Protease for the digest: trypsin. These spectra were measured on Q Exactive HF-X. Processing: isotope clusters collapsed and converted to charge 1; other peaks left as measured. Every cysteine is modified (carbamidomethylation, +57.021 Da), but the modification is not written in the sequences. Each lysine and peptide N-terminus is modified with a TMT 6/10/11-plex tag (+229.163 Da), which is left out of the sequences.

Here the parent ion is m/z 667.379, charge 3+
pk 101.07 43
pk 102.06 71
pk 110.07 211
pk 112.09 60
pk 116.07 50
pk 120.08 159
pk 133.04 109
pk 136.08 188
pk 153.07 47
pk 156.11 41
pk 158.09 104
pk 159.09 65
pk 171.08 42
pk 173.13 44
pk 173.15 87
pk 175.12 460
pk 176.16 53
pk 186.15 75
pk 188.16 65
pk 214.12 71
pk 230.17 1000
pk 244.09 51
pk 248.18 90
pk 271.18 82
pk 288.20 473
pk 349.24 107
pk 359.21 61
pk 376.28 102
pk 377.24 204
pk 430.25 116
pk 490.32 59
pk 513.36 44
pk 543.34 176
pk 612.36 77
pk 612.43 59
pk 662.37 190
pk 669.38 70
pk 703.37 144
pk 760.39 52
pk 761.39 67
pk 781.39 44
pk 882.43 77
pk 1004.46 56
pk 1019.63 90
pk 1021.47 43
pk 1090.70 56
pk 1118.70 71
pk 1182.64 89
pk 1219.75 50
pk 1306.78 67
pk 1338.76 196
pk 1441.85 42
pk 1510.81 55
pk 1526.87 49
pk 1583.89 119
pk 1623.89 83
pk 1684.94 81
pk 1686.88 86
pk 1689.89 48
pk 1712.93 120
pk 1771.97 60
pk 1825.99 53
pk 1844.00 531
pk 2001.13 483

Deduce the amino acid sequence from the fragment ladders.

The uncharged mass of the precursor at m/z 667.379 (3+) is 1999.115 Da.

With water plus a proton (19.018) as the starting point, the y ladder from the C-terminus reads:
y1 175.12: +156.10 = R
y2 288.20: +113.08 = L/I
y 781.39: +493.19 = an unresolved gap
y 882.43: +101.04 = T
y 1338.76: +456.33 = a gap (could be K(+229.16) + V, in either order)
y 1510.81: +172.05 = a gap (could be D + G, in either order)
y 1623.89: +113.08 = L/I
From the last y ion up to MH+: 376.23 = F with the terminal +229.16

The b ladder begins at 1.007 (a proton) and is read from the N-terminus:
b1 377.24: +376.23 = F with the terminal +229.16
b2 490.32: +113.08 = L/I
b4 662.37: +172.05 = a gap (could be D + G, in either order)
b5 1019.63: +357.26 = K(+229.16)
b6 1118.70: +99.07 = V
b7 1219.75: +101.05 = T
b8 1306.78: +87.03 = S
b10 1526.87: +220.09 = a gap (could be G + Y, in either order)
b11 1583.89: +57.02 = G
b12 1712.93: +129.04 = E
Remainder from the last b ion to MH+ minus water: 269.18 = a gap (could be L/I + R, in either order)

Reading, N- to C-terminus: FL[172.05]KVTS[220.09]GELR (unresolved stretches are given as masses). Mass does not tell L from I, so L stands for either.

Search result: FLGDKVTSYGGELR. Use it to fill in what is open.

172.05 Da is GD, whose residues add up to 172.048.
220.09 Da is YG, whose residues add up to 220.085.
Peptide mass: 1999.114 Da (calculated).

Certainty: 99%
Matched peaks: y1 at 175.12, y2 at 288.20, y7 at 781.39, y8 at 882.43, y10 at 1338.76, y12 at 1510.81, y13 at 1623.89, b1 at 377.24, b2 at 490.32, b4 at 662.37, b5 at 1019.63, b6 at 1118.70, b7 at 1219.75, b8 at 1306.78, b10 at 1526.87, b11 at 1583.89, b12 at 1712.93, y1-NH3 at 158.09, y2-NH3 at 271.18, a1 at 349.24, a6 at 1090.70, a12 at 1684.94, int(GGE) at 244.09, Imm-E at 102.06, Imm-R-NH3 at 112.09, Imm-F at 120.08, Imm-Y at 136.08, tag ion at 230.17